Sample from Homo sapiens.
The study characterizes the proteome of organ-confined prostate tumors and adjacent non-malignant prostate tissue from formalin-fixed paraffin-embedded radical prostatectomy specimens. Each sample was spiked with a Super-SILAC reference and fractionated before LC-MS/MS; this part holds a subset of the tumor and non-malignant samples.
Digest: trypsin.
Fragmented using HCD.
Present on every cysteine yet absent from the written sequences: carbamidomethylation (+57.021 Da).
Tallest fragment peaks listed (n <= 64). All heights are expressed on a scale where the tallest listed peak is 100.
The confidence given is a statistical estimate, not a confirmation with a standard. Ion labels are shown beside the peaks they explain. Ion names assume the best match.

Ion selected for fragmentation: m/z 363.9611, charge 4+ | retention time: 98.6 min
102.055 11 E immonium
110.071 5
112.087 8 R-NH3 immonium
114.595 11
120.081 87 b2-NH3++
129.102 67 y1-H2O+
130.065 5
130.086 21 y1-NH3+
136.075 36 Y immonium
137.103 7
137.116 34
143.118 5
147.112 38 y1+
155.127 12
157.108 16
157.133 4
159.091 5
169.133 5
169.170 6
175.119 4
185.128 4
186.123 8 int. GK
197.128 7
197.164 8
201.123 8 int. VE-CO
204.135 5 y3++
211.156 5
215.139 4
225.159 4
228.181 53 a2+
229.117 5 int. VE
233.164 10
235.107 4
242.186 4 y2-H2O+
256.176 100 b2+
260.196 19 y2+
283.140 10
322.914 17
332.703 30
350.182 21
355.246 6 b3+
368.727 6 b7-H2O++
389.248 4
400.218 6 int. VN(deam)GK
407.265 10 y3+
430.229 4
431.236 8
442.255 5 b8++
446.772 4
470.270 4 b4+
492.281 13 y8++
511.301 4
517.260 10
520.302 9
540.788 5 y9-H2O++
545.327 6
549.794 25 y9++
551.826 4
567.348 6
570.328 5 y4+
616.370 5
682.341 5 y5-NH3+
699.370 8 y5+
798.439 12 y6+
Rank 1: RVVN(deam)GKVEYFLK
P(correct): 0.99
Calculated monoisotopic mass: 1451.8137 Da | Error: +1.1 ppm | Share of listed intensity explained: 65% | Backbone bonds with an ion: 9 of 11 | Protein's organism: Homo sapiens | Residues the ladder does not order: R1-V2, G5-K6